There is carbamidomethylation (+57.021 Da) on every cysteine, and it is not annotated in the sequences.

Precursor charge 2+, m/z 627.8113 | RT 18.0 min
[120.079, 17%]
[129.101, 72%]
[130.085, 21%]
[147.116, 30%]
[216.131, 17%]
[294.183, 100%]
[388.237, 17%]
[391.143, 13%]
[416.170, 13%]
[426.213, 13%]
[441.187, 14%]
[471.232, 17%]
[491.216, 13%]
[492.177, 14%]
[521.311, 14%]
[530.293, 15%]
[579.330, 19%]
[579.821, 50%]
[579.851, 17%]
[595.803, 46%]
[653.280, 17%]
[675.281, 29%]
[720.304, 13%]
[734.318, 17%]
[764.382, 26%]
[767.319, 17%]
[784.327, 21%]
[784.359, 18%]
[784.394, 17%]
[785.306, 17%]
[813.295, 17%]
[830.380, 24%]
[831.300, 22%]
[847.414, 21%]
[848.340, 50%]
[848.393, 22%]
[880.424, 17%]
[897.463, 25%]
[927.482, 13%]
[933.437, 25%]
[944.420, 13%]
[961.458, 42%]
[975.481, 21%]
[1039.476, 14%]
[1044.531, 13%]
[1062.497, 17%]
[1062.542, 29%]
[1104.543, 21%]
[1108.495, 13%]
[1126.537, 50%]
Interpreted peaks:
ion	m/z
y2+	294.183
y1-H2O+	129.101
y9+	1126.537
b7+	848.340
b8+	961.458
y6+	764.382
a8+	933.437
y1-NH3+	130.085
y8-CH4SO+	975.481
b7-CH4SO+	784.359
b6+	734.318
b2+	216.131
imm(F)	120.079
SQM(ox)E internal	492.177
y4+	521.311
y8+	1039.476
b8-NH3+	944.420
b7-NH3++	416.170
b9+	1108.495
Candidate: KSQM(ox)ENNIFK [99%]
PTMs: oxidation on M4

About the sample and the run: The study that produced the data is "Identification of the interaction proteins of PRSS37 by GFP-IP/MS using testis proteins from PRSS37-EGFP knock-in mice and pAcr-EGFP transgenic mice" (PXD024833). The biological material was derived from Mus musculus. Recorded for this sample: material: testis; genotype: pAcr-EGFP transgenic; extract: anti-GFP immunoprecipitation. The peptides come from proteins digested with trypsin. The measurements were made on TripleTOF 5600.